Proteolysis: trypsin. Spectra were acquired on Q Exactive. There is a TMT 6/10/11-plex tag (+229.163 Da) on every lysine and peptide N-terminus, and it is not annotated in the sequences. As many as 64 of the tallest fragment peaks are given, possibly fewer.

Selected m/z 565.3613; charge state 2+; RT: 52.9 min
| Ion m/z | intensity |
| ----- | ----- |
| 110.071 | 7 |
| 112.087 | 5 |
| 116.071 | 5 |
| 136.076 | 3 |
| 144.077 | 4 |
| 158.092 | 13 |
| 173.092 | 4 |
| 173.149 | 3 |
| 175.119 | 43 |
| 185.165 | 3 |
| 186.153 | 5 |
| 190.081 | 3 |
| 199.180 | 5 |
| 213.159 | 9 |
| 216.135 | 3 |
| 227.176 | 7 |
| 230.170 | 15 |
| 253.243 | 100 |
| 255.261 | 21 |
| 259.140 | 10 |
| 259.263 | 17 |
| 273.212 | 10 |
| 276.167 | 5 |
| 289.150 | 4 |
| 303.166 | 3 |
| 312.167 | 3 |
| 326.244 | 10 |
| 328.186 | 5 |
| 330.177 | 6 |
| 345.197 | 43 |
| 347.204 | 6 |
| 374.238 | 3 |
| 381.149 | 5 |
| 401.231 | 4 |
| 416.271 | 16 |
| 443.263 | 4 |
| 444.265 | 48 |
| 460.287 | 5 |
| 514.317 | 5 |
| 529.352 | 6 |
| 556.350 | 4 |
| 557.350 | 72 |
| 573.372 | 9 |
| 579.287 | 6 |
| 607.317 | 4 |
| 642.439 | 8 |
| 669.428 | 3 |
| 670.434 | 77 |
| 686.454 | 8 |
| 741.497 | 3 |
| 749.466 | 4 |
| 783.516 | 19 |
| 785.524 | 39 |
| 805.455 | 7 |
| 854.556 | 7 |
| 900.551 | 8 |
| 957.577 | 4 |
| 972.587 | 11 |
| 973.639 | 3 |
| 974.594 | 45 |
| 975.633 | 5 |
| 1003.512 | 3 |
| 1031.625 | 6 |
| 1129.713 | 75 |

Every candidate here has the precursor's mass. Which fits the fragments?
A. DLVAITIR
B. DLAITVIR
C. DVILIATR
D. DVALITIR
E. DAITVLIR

Option C, DVILIATR.

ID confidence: 0.99
Peak assignments:
112.087,Imm-R-NH3
158.092,y1-NH3
173.092,int(AT)
175.119,y1
185.165,int(VI-CO)
199.180,int(IL-CO)
213.159,int(VI)
227.176,int(IL)
230.170,whole tag
259.140,y2-NH3
276.167,y2
326.244,int(VIL)
330.177,y3-NH3
345.197,b1
347.204,y3
416.271,a2
443.263,y4-NH3
444.265,b2
460.287,y4
529.352,a3
556.350,p-H2O^2
557.350,b3
573.372,y5
642.439,a4
669.428,y6-NH3
670.434,b4
686.454,y6
783.516,b5
785.524,y7
854.556,b6
1129.713,p